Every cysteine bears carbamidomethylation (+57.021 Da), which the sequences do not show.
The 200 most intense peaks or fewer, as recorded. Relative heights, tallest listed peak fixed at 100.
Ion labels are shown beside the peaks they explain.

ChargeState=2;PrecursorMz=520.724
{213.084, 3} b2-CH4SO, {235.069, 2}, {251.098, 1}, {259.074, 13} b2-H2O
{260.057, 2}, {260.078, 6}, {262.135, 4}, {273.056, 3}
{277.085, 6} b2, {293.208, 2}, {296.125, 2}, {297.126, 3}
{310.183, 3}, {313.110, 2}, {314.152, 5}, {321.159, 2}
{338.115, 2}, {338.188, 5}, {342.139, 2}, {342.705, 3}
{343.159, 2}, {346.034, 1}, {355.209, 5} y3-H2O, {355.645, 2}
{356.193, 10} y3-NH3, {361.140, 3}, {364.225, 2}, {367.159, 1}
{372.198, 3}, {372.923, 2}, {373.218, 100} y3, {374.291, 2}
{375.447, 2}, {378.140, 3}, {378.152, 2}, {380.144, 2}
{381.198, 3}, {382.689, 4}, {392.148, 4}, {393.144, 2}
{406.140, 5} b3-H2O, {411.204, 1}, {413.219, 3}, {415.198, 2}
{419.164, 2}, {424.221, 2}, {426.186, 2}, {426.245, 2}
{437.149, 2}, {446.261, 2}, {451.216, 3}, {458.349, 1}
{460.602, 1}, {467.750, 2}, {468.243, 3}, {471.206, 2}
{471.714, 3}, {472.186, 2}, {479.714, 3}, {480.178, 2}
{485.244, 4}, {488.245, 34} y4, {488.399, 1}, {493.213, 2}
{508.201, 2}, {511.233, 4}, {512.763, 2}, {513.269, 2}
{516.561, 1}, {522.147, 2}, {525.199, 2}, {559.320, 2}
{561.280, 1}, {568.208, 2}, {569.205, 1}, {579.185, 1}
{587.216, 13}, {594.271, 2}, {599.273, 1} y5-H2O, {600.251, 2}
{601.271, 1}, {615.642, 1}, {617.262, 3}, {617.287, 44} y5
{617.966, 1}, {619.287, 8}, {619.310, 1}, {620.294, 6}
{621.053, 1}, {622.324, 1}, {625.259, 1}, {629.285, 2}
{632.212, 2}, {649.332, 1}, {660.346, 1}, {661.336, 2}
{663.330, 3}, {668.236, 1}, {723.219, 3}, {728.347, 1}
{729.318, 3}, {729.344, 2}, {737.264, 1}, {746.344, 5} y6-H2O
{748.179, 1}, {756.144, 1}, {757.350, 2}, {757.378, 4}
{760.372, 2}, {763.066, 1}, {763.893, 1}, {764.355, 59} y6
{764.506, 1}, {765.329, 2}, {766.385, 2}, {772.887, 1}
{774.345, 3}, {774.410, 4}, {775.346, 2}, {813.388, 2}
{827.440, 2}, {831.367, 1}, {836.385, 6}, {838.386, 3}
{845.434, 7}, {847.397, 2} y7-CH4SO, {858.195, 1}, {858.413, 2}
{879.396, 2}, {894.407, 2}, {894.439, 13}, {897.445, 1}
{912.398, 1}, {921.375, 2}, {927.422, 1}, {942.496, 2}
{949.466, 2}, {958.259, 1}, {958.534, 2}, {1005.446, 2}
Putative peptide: EM[Oxidation]FEDPTR
Probability correct: 99%
PTMs: oxidation on M2 | Chemical formula: C43H65N11O17S | Intensity explained: 49% | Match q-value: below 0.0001 | Species: Caulobacter vibrioides | Measured neutral mass: 1039.433 Da | Order not shown by the fragments: E1-M2, P6-R8

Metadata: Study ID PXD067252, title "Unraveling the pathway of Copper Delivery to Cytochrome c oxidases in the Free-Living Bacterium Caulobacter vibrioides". The sample material stems from Caulobacter vibrioides NA1000. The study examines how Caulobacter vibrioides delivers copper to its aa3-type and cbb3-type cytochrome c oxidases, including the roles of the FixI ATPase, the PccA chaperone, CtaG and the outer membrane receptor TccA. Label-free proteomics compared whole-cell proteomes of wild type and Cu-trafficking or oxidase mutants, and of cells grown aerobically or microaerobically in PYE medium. Sample conditions: strain: NA1000; material: whole cells. Enzymatic digestion was performed using trypsin. The experiment used timsTOF Pro as its mass spectrometer.